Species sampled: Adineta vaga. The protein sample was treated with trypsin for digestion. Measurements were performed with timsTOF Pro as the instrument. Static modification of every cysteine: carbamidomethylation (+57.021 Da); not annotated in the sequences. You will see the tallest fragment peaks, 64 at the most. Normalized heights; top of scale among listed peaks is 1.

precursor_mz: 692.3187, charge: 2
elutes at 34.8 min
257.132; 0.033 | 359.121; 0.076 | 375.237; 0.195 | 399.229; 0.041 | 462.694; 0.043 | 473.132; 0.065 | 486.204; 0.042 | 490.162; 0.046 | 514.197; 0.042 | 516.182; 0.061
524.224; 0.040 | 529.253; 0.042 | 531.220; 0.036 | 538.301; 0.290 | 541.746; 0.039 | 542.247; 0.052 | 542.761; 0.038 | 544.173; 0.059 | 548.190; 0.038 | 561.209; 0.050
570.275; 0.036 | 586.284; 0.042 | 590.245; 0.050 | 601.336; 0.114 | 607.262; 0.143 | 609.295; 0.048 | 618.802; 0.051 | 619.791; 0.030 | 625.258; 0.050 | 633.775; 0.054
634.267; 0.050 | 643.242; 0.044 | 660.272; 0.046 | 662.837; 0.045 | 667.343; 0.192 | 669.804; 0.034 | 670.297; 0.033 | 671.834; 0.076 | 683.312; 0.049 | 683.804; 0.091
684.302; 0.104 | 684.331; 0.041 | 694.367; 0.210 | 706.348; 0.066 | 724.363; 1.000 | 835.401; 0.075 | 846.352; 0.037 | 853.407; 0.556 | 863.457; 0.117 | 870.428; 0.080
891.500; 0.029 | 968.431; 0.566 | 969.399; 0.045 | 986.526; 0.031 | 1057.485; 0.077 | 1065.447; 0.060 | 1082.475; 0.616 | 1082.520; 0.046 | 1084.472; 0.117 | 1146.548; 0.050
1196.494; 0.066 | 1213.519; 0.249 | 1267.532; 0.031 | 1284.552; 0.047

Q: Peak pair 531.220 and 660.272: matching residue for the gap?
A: The residue matching the gap of 129.052 is glutamate (E), residue mass 129.043.

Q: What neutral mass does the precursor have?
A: 1382.623 Da [(m/z − 1.00728) × 2].

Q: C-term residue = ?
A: Arginine, R.

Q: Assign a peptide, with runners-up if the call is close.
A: VAMNDEGEYSIR [0.99]

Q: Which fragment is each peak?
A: 375.237 (y3), 538.301 (y4), 667.343 (y5), 724.363 (y6), 853.407 (y7), 968.431 (y8), 1082.475 (y9), 541.746 (y9++), 1213.519 (y10), 607.262 (y10++), 1284.552 (y11), 531.220 (b5), 660.272 (b6), 706.348 (y6-H2O), 835.401 (y7-H2O), 1065.447 (y9-NH3), 1196.494 (y10-NH3), 1267.532 (y11-NH3), 633.775 (y11-H2O++), 634.267 (y11-NH3++), 514.197 (b5-NH3), 643.242 (b6-NH3), 683.312 (precursor-H2O++), 683.804 (precursor-NH3++), 359.121 (internal-NDE), 490.162 (internal-MNDE), 542.247 (y9++ M+1), 684.302 (precursor-NH3++ M+1)